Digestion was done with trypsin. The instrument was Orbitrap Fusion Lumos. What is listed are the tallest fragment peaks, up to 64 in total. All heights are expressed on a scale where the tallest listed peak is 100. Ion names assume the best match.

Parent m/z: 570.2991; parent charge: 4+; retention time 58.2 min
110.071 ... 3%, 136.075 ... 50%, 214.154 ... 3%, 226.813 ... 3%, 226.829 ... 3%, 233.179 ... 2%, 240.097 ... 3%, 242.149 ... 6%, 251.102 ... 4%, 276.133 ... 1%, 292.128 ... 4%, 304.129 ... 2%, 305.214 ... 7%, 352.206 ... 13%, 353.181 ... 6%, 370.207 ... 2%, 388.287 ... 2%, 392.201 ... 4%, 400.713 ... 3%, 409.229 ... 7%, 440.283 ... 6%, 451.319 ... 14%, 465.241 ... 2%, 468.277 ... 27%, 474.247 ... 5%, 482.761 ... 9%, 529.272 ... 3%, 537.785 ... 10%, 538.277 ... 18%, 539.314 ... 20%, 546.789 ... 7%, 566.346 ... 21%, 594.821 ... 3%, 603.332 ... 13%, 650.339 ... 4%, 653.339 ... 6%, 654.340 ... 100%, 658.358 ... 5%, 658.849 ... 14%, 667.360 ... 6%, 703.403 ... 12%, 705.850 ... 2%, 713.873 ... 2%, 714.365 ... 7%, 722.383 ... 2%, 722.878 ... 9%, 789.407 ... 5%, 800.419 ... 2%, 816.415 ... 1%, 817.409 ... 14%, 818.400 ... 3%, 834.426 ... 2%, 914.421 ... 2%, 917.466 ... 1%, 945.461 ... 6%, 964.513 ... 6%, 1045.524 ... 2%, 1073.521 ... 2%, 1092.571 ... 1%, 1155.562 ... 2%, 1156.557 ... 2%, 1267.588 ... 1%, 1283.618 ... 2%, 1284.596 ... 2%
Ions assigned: y(1) 451.32; y(2) 566.35; y(3) 703.40; y(3)^2 352.21; y(4)^2 409.23; y(5) 964.51; y(5)^2 482.76; y(6) 1092.57; y(6)^2 546.79; y(7)^2 603.33; y(8)^2 667.36; b(1) 468.28; b(2) 539.31; b(3) 654.34; b(4) 817.41; b(5) 945.46; b(6) 1073.52; y(4)-NH3 800.42; y(4)-NH3^2 400.71; y(5)-NH3^2 474.25; y(6)-H2O^2 537.79; y(6)-NH3^2 538.28; y(7)-NH3^2 594.82; y(8)-H2O^2 658.36; y(8)-NH3^2 658.85; y(9)-H2O^2 722.38; y(9)-NH3^2 722.88; a(1) 440.28; a(4) 789.41; a(5) 917.47; a(6) 1045.52; internal QI-CO 214.15; internal QI 242.15; internal QF 276.13; internal YQ 292.13; internal QQI 370.21; imm H 110.07; imm Y 136.08; whole tag 305.21
Likeliest peptide: (tmtpro)-YADYQQIQFNHDK(tmtpro)
Certainty: 99%
Chemical formula: C91[13C]14H154N22[15N]4O30 | Theoretical neutral mass: 2277.1675 Da | Explained intensity: 86% | Cleavages seen: 12 of 12 | Observed mass: 2277.167 Da